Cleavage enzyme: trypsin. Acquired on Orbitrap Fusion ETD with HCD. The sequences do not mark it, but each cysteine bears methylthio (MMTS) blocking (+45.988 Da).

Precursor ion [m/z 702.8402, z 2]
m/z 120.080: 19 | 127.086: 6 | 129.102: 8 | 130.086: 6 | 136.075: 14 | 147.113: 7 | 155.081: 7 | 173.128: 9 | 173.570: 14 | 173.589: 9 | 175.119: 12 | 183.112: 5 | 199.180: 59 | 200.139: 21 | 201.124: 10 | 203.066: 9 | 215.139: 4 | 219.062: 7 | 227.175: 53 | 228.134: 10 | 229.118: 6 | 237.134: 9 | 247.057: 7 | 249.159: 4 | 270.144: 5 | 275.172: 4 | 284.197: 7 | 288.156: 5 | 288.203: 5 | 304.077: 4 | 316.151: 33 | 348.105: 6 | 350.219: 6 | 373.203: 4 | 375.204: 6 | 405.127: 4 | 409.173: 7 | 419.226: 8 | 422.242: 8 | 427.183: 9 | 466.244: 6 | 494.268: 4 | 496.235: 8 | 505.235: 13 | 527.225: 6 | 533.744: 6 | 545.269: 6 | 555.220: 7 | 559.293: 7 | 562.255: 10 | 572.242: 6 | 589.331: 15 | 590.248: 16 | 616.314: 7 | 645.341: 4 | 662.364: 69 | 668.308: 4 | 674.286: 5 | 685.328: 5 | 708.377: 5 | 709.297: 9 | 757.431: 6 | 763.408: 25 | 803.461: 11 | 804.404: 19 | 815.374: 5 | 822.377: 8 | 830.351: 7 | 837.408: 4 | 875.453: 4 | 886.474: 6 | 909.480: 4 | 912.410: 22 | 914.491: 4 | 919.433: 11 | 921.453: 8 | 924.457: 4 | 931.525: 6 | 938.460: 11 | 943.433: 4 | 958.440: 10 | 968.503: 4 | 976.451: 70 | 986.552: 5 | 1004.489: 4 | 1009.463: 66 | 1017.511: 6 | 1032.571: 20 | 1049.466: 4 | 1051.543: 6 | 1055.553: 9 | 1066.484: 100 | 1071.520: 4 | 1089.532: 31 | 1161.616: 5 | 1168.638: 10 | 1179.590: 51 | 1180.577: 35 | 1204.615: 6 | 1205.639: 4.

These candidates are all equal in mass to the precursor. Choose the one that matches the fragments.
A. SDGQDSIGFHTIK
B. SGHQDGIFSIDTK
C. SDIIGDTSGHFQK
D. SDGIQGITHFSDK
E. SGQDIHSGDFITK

C (SDIIGDTSGHFQK). Matches among the b and y ions: 2 for A, 1 for B, 12 for C, 3 for D and 1 for E.

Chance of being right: 99%
Interpreted peaks:
ion	m/z
F immonium	120.080
y1-H2O	129.102
y1-NH3	130.086
y1	147.113
b2	203.066
y2	275.172
internal IIG	284.197
a3	288.156
b3	316.151
y3	422.242
y10^2+	545.269
y4	559.293
y5	616.314
y6-H2O	685.328
y7	804.404
y8	919.433
y9-H2O	958.440
y9	976.451
y10-H2O	1071.520
y10	1089.532